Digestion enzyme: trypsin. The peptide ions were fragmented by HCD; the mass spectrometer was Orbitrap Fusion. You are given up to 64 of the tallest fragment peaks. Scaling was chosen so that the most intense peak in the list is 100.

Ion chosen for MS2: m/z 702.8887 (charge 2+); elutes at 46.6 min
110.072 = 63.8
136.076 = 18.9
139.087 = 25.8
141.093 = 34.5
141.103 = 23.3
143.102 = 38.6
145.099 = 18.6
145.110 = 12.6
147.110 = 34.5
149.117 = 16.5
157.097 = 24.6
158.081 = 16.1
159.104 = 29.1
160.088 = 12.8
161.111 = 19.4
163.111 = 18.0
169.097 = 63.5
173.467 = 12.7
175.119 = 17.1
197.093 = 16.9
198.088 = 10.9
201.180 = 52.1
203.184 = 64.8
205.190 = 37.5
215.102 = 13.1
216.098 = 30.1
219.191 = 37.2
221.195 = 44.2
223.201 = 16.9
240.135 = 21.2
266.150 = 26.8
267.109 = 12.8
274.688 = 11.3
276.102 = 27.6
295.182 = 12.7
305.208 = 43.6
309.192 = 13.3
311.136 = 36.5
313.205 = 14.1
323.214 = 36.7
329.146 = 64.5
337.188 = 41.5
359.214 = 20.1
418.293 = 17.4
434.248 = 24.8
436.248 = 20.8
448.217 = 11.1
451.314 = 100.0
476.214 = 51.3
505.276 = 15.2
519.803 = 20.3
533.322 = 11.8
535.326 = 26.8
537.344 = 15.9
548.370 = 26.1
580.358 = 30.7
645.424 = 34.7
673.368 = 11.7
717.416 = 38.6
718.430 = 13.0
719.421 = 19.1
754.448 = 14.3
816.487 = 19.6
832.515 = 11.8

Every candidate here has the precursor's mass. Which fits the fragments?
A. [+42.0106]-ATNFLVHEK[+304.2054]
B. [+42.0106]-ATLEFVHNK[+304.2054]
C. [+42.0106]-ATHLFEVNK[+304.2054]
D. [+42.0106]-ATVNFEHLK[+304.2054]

The answer is A. Matched ions (b and y): 7 for A, 2 for B, 2 for C and 2 for D.

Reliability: 0.99
Labelled peaks: 110.072 is imm(H), 197.093 is b2-H2O, 215.102 is b2, 311.136 is b3-H2O, 329.146 is b3, 448.217 is a4, 451.314 is y1, 476.214 is b4, 580.358 is y2, 717.416 is y3, 816.487 is y4